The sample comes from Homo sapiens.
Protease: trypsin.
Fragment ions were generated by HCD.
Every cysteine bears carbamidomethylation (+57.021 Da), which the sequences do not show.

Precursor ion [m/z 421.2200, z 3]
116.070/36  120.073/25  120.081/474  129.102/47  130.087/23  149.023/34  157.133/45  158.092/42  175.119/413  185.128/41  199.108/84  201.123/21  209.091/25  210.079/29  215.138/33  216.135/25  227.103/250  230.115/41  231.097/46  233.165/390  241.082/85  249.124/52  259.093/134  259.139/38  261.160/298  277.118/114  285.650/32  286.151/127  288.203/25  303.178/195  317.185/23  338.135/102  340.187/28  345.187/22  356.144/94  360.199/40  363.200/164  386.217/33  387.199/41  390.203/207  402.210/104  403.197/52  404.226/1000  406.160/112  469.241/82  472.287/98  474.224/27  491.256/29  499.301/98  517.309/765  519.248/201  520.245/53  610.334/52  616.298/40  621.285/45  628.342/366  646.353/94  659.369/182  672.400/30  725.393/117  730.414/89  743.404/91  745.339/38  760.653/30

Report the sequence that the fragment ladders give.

The neutral mass of the precursor (m/z 421.2200, 3+) is 1260.638 Da.

We read the y series from the C-terminus, starting from water plus a proton (19.018):
y1 175.119: +156.101 = R
y2 303.178: +128.059 = Q
y3 404.226: +101.048 = T
y4 517.309: +113.083 = L/I
y5 646.353: +129.044 = E
y6 743.404: +97.051 = P
Beyond the last y ion, up to the whole peptide (MH+): 518.24 = residues left unassigned

In the b series, reading runs from the N-terminus and begins at a proton (1.007):
b2 261.160: +260.153 = a gap that may be F + L/I (this step gives no order)
b3 390.203: +129.043 = E
b4 519.248: +129.045 = E
b5 616.298: +97.050 = P
b6 745.339: +129.041 = E

The steps fix [260.153 Da]EEPELTQR, where a mass stands for residues that they leave open. L = Leu or Ile.

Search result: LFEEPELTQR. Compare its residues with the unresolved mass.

LF weighs 260.152, for the gap of 260.153.
The whole peptide comes to 1260.635 Da, against 1260.638 measured.

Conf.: very high
Peak annotations:
| m/z | ion |
|---|---|
| 120.081 | imm. F |
| 158.092 | y1-NH3 |
| 175.119 | y1 |
| 199.108 | EP-CO internal |
| 209.091 | EP-H2O internal |
| 215.138 | LT internal |
| 227.103 | EP internal |
| 230.115 | TQ internal |
| 231.097 | EE-CO internal |
| 233.165 | a2 |
| 241.082 | EE-H2O internal |
| 249.124 | FE-CO internal |
| 259.093 | EE internal |
| 261.160 | b2 |
| 277.118 | FE internal |
| 286.151 | y2-NH3 |
| 303.178 | y2 |
| 338.135 | EEP-H2O internal |
| 340.187 | PEL internal |
| 356.144 | EEP internal |
| 363.200 | y6-H2O++ |
| 386.217 | y3-H2O |
| 387.199 | y3-NH3 |
| 390.203 | b3 |
| 404.226 | y3 |
| 406.160 | FEE internal |
| 499.301 | y4-H2O |
| 517.309 | y4 |
| 519.248 | b4 |
| 616.298 | b5 |
| 628.342 | y5-H2O |
| 646.353 | y5 |
| 725.393 | y6-H2O |
| 743.404 | y6 |
| 745.339 | b6 |